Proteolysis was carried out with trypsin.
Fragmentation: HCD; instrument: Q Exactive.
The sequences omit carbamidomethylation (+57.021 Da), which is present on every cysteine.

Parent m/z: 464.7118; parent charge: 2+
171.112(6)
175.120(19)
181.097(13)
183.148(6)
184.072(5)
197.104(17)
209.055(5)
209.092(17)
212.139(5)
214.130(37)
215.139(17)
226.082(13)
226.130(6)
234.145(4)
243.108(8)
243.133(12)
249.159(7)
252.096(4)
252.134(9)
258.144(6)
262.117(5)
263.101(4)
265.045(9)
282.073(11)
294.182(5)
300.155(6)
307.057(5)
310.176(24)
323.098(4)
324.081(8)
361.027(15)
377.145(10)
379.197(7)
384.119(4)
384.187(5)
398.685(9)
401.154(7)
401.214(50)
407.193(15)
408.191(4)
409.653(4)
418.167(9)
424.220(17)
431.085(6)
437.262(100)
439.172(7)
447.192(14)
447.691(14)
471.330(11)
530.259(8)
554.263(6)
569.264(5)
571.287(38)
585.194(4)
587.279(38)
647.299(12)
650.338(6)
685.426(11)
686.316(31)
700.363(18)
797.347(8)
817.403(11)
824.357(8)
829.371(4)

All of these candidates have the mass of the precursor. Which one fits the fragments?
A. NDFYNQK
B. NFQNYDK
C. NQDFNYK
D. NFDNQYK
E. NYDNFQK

Answer: C
Matched b and y ion counts: 1 for A, 1 for B, 5 for C, 3 for D and 0 for E.

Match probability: 95%
Peak identities: 226.082 is b_2-NH3, 243.108 is b_2, 310.176 is y_2, 377.145 is DFN internal, 398.685 is y_6-H2O++, 407.193 is y_3-NH3, 424.220 is y_3, 554.263 is y_4-NH3, 571.287 is y_4, 686.316 is y_5, 797.347 is y_6-NH3